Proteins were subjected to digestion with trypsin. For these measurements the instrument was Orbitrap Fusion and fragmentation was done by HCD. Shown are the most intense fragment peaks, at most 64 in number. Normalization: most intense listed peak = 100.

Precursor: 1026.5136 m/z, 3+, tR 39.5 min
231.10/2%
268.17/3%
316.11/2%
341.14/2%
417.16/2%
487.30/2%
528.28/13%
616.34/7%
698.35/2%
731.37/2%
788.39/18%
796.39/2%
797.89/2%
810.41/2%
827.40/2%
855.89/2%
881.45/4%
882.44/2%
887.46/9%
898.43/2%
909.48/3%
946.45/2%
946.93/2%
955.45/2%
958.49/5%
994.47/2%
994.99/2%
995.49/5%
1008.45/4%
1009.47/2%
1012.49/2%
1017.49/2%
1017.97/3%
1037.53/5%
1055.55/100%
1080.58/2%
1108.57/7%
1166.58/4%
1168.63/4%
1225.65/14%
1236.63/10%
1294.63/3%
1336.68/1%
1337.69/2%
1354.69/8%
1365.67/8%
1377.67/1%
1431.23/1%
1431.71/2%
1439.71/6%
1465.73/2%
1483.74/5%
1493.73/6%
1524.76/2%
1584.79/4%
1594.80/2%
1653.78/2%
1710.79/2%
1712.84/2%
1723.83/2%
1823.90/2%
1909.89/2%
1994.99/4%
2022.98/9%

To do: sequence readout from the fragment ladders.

The neutral mass is 3076.519 Da for the 3+ precursor at m/z 1026.5136.

Here is the y series, read from the C-terminus and starting from water plus a proton (19.018):
y ion 487.30: +468.28 = a gap that this step does not resolve
y ion 616.34: +129.04 = E
y ion 731.37: +115.03 = D
y ion 788.39: +57.02 = G
y ion 887.46: +99.07 = V
y ion 958.49: +71.03 = A
y ion 1055.55: +97.06 = P
y ion 1168.63: +113.08 = L/I
y ion 1225.65: +57.02 = G
y ion 1354.69: +129.04 = E
y ion 1483.74: +129.05 = E
y ion 1584.79: +101.05 = T
y ion 1712.84: +128.05 = Q
Difference between MH+ and the last y ion: 1364.69 = a gap that this step does not resolve

b ladder, starting at 1.007 for a proton, read from the N-terminus:
b ion 810.41: +809.40 = a gap that this step does not resolve
b ion 881.45: +71.04 = A
b ion 995.49: +114.04 = N
b ion 1108.57: +113.08 = L/I
b ion 1236.63: +128.06 = Q
b ion 1365.67: +129.04 = E
b ion 1493.73: +128.06 = Q
b ion 1594.80: +101.07 = T
b ion 1723.83: +129.03 = E
b ion 1909.89: +186.06 = possibly W, or A + D, or E + G
b ion 2022.98: +113.09 = L/I

Sequence with mass gaps: [809.40 Da]ANLQEQTEEGLPAVGDE[468.28 Da]. Leu and Ile weigh the same, so both are written L.

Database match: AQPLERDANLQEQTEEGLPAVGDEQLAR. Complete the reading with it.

The gap of 809.40 is AQPLERD, calculated 809.403.
The gap of 468.28 is QLAR, calculated 468.281.
Whole peptide: calculated 3076.506 Da, measured 3076.519.

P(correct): 0.99
Peaks accounted for: TE internal = 231.10, GLP internal = 268.17, EEG internal = 316.11, TEEG internal = 417.16, y(4) = 487.30, y(10)^2 = 528.28, y(5) = 616.34, y(6) = 731.37, y(7) = 788.39, b(14)^2 = 797.89, b(7) = 810.41, b(8) = 881.45, y(8) = 887.46, b(17)-18^2 = 946.45, b(17)-17^2 = 946.93, b(17)^2 = 955.45, y(9) = 958.49, b(9) = 995.49, y(10)-18 = 1037.53, y(10) = 1055.55, a(10) = 1080.58, b(10) = 1108.57, y(11) = 1168.63, y(12) = 1225.65, b(11) = 1236.63, y(13)-18 = 1336.68, y(13)-18 iso1 = 1337.69, y(13) = 1354.69, b(12) = 1365.67, y(26)^2 = 1439.71, y(14)-18 = 1465.73, y(14) = 1483.74, b(13) = 1493.73, y(15) = 1584.79, b(14) = 1594.80, y(16) = 1712.84, b(15) = 1723.83, b(17) = 1909.89, b(18) = 2022.98